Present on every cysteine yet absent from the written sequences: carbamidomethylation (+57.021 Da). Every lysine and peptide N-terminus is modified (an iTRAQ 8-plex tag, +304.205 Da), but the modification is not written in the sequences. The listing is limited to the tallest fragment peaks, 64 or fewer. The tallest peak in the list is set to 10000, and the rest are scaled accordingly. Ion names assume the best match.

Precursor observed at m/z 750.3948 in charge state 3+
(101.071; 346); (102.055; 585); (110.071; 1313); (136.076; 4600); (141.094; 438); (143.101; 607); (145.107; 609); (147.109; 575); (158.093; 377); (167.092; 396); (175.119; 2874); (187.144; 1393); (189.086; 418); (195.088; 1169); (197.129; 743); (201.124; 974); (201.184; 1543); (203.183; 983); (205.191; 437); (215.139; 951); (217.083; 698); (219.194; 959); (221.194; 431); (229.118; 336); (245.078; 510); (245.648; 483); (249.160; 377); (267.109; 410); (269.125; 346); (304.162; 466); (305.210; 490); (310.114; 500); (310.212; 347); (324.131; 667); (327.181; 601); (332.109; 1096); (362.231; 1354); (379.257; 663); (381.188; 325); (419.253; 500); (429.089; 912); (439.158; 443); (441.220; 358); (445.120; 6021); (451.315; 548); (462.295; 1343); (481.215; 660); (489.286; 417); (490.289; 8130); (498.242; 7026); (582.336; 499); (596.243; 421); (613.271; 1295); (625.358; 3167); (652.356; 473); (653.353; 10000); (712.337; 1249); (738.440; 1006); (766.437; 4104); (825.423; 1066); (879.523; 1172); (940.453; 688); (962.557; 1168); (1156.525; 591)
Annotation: 175.12: y1+, 304.16: y2+, 441.22: y3+, 498.24: y4+, 613.27: y5+, 712.34: y6+, 825.42: y7+, 940.45: y8+, 1156.53: y10+, 362.23: b1+, 490.29: b2+, 653.35: b3+, 766.44: b4+, 879.52: b5+, 158.09: y1-NH3+, 481.22: y4-NH3+, 596.24: y5-NH3+, 962.56: b6-H2O+, 462.30: a2+, 625.36: a3+, 738.44: a4+, 167.09: internal GH-CO, 187.14: internal LT-CO, 189.09: internal SE-CO, 195.09: internal GH, 197.13: internal LT-H2O, 201.12: internal LS, 215.14: internal LT, 217.08: internal SE, 229.12: internal DI, 245.08: internal ED, 267.11: internal HE, 310.11: internal DGH, 324.13: internal GHE, 332.11: internal SED, 439.16: internal DGHE, 101.07: immonium Q, 102.06: immonium E, 110.07: immonium H, 136.08: immonium Y, 305.21: cleaved tag
Suggested sequence: GQYILTLSEDIVDGHER
Estimated probability: 99%
Mods: only the fixed ones; Chemical formula: C91[13C]7H157N26[15N]O33; Theoretical neutral mass: 2248.1642 Da; Mass error: -0.7 ppm; Explained intensity: 78%; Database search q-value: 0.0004; Protein match: Histone acetyltransferase KAT5 (Kat5, Q99MK2); Residues: 470-486; Measured neutral mass: 2248.163 Da; Stretches of unproven order: T6-L7, S8-E9

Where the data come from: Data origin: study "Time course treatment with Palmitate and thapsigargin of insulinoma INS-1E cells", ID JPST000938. The origin of the sample is Rattus rattus. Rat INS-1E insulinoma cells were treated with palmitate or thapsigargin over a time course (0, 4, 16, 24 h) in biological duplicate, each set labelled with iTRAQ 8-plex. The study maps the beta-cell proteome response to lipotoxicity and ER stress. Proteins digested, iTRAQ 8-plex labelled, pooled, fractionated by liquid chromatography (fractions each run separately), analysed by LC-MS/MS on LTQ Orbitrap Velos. Conditions of this sample: material: INS-1E insulinoma cells; strain: INS-1E. Proteolytic enzyme: trypsin. MS instrument: LTQ Orbitrap Velos | fragmentation: HCD.